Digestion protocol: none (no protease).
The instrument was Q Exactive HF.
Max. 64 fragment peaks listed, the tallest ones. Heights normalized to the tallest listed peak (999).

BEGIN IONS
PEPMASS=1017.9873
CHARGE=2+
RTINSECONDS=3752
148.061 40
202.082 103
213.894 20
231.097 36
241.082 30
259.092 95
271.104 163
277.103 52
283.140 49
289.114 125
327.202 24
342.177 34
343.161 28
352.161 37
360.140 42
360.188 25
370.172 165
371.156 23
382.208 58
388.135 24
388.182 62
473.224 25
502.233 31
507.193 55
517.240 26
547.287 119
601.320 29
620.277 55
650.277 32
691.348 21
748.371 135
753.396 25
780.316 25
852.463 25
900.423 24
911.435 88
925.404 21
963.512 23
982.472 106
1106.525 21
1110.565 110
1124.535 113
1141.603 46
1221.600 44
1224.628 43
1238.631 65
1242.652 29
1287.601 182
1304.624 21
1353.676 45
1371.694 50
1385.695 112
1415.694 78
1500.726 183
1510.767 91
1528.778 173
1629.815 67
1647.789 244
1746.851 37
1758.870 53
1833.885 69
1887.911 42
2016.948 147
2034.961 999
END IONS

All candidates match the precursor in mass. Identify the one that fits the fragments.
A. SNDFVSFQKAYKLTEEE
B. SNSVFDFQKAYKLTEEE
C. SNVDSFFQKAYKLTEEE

B

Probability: 99%
Explained peaks: {"148.061": "y(1)", "277.103": "y(2)", "507.193": "y(4)", "620.277": "y(5)", "748.371": "y(6)", "911.435": "y(7)", "982.472": "y(8)", "1110.565": "y(9)", "1238.631": "y(10)", "1385.695": "y(11)", "1500.726": "y(12)", "1647.789": "y(13)", "1746.851": "y(14)", "1833.885": "y(15)", "202.082": "b(2)", "289.114": "b(3)", "388.182": "b(4)", "650.277": "b(6)", "925.404": "b(8)", "1124.535": "b(10)", "1287.601": "b(11)", "1415.694": "b(12)", "1528.778": "b(13)", "1629.815": "b(14)", "1758.870": "b(15)", "1887.911": "b(16)", "259.092": "y(2)-H2O", "388.135": "y(3)-H2O", "1221.600": "y(10)-NH3", "271.104": "b(3)-H2O", "370.172": "b(4)-H2O", "371.156": "b(4)-NH3", "517.240": "b(5)-H2O", "780.316": "b(7)-NH3", "1106.525": "b(10)-H2O", "1510.767": "b(13)-H2O", "360.188": "a(4)", "2034.961": "parent", "231.097": "internal TE", "360.140": "internal TEE", "473.224": "internal LTEE"}